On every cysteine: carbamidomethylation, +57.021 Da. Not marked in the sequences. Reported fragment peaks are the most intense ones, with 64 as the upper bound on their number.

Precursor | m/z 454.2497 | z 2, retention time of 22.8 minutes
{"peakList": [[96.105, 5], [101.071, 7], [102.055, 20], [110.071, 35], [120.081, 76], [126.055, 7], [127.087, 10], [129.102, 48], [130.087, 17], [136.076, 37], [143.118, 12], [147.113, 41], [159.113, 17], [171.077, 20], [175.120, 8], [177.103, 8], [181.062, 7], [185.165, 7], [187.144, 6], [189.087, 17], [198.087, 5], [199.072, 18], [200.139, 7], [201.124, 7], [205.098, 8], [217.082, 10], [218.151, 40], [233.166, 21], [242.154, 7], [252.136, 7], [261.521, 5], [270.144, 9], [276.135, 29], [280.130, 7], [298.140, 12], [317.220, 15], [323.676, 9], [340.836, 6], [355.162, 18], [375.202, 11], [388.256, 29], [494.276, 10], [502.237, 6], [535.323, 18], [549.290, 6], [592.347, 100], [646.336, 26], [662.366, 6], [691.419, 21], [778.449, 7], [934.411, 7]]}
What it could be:
#1 ESVGFAVAK, probability 99%
Precursor mass error: +4.1 ppm; Backbone bonds with an ion: 8 of 8; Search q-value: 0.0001
Interpreted peaks:
147.113: y(1)
218.151: y(2)
317.220: y(3)
388.256: y(4)
535.323: y(5)
592.347: y(6)
691.419: y(7)
778.449: y(8)
217.082: b(2)
129.102: y(1)-H2O
130.087: y(1)-NH3
200.139: y(2)-H2O
201.124: y(2)-NH3
199.072: b(2)-H2O
298.140: b(3)-H2O
355.162: b(4)-H2O
502.237: b(5)-H2O
102.055: a(1)
189.087: a(2)
177.103: GF-CO internal
205.098: GF internal
276.135: GFA internal
375.202: VGFA internal
120.081: imm(F)

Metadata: Conditions of this sample: organism: Plasmodium falciparum; strain: NF54; extract: streptavidin pull-down of biotinylated proteins; method: nanoLC-MS/MS Orbitrap Exploris 480 DDA positive mode. Proteolytic enzyme: trypsin. The peptide ions were fragmented by HCD.